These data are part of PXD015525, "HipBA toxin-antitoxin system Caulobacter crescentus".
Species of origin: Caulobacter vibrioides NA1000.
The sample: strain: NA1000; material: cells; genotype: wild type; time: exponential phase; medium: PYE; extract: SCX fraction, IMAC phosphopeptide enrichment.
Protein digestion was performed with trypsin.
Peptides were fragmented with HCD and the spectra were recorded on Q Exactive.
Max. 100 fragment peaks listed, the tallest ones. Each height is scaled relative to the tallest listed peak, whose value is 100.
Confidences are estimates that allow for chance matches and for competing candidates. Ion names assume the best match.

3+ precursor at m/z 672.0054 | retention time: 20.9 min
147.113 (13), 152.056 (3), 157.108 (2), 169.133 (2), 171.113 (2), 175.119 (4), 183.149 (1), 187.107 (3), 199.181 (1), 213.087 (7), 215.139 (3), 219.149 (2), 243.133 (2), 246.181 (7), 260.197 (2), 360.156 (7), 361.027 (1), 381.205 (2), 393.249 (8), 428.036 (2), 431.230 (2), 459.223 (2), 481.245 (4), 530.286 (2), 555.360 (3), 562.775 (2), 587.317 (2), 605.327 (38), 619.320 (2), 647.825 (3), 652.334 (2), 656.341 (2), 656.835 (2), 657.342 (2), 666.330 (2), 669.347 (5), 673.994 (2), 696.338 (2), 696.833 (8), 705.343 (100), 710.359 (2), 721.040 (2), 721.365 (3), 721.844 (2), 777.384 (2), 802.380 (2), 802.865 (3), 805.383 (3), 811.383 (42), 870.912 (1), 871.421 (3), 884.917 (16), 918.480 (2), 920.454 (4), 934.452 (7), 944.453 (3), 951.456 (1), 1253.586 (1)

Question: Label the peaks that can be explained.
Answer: 147.113 (y1); 171.113 (int LG); 213.087 (int DP); 246.181 (y2); 360.156 (int PDF); 381.205 (b6^2); 393.249 (y3); 459.223 (int PDFV); 481.245 (b8^2); 562.775 (b9^2); 587.317 (y5-H2O); 605.327 (y5); 619.320 (b10^2); 647.825 (b11^2); 666.330 (precursor-NH3^3); 696.338 (b12-H2O^2); 696.833 (b12-NH3^2); 705.343 (b12^2); 777.384 (y7); 802.380 (b14-H2O^2); 802.865 (b14-NH3^2); 811.383 (b14^2); 870.912 (y15-H2O^2); 884.917 (b15^2); 920.454 (y16-H2O^2); 934.452 (b16^2); 944.453 (b8-NH3)

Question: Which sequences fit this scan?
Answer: {"RVYADRAEYLGDPDFVK": 0.98}

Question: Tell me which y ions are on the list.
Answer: y1, y2, y3, y5 and y7.

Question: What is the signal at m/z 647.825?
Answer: The peak at m/z 647.825 is assigned to b11^2, which represents the first 11 residues (RVYADRAEYLG), charge 2+.

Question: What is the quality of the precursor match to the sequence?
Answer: Calculation gives m/z 672.0058, hence an error of -0.6 ppm.